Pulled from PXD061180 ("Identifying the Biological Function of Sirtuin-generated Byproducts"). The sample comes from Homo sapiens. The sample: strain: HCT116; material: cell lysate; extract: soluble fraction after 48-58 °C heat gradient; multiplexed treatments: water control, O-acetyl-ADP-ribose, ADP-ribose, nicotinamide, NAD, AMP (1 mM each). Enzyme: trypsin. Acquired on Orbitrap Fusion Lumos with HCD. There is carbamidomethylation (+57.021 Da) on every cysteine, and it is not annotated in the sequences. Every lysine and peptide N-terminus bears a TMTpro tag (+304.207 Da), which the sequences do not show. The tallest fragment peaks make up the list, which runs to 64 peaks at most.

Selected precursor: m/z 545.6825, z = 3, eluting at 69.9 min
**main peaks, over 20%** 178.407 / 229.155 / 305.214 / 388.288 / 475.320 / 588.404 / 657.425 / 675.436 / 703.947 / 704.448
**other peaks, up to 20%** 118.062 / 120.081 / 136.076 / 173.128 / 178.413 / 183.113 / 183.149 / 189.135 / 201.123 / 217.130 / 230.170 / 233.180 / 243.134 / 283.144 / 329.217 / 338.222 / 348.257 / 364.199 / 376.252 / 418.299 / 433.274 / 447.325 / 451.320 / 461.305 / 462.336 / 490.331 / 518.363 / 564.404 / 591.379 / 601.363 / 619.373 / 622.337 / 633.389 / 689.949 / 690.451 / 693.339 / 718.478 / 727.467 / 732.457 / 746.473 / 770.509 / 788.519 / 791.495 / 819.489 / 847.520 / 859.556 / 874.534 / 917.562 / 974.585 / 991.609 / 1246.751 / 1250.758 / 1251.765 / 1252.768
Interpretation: AVISLEGKPL
Confidence in the match: 99%
Mods: only the fixed ones | Formula: C63[13C]14H133N13[15N]4O20 | Calculated monoisotopic mass: 1634.0264 Da | Error: -0.4 ppm | Backbone bonds with an ion: 8 of 9 | Precursor neutral mass: 1634.026 Da | Cleavage: one end was not made by the enzyme
Peak labels: int(IS-CO) 173.128, int(IS-H2O) 183.113, int(IS) 201.123, y2+ 229.155, int(LE) 243.134, intact tag 305.214, a1+ 348.257, b1+ 376.252, a2+ 447.325, int(GK-CO) 462.336, b2+ 475.320, int(GK) 490.331, b3+ 588.404, int(EGK-H2O) 601.363, int(EGK) 619.373, b4-H2O+ 657.425, b4+ 675.436, b8++ 703.947, b8++ M+1 704.448, y4+ 718.478, int(LEGK) 732.457, b5-H2O+ 770.509, b5+ 788.519, y5+ 847.520, b6+ 917.562, b7+ 974.585